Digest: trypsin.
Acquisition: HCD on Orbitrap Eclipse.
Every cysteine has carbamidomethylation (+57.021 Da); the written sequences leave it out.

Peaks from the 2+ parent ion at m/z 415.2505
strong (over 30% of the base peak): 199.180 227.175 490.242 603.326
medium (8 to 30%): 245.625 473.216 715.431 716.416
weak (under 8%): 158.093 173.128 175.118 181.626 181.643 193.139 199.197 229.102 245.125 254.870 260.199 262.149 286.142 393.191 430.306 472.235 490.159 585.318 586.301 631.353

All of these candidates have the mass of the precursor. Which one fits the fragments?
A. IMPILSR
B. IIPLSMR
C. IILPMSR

Answer: C

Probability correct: 99%
Identified fragments:
175.12 → y1
262.15 → y2
393.19 → y3
490.24 → y4
245.63 → y4^2
603.33 → y5
716.42 → y6
227.18 → b2
158.09 → y1-17
245.13 → y2-17
472.24 → y4-18
473.22 → y4-17
585.32 → y5-18
586.30 → y5-17
199.18 → a2